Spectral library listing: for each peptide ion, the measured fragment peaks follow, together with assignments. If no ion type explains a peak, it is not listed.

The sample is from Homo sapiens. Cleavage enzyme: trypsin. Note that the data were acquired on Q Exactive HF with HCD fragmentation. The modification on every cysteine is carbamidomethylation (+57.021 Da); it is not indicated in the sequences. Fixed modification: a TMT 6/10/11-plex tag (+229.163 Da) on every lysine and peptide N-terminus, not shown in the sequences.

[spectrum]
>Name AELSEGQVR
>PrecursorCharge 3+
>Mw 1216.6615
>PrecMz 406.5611
(112.09, 5) [imm R-NH3]|(158.09, 12) [y1-NH3]|(175.12, 35) [y1]|(186.09, 16) [int. GQ]|(189.09, 7) [int. SE-CO]|(199.07, 4) [int. SE-H2O]|(217.08, 4) [int. SE]|(230.17, 23) [cleaved tag]|(257.16, 12) [y2-NH3]|(273.21, 15) [a1]
(274.19, 9) [y2]|(297.12, 8) [int. EGQ-H2O]|(301.21, 32) [b1]|(315.13, 4) [int. EGQ]|(385.22, 6) [y3-NH3]|(402.26, 32) [a2]|(430.25, 100) [b2]|(442.24, 5) [y4-NH3]|(459.27, 48) [y4]|(515.34, 11) [a3]
(543.33, 21) [b3]|(570.30, 9) [y5-H2O]|(588.31, 18) [y5]|(612.36, 15) [b4-H2O]|(630.37, 6) [b4]|(675.34, 10) [y6]
Reliability: 99%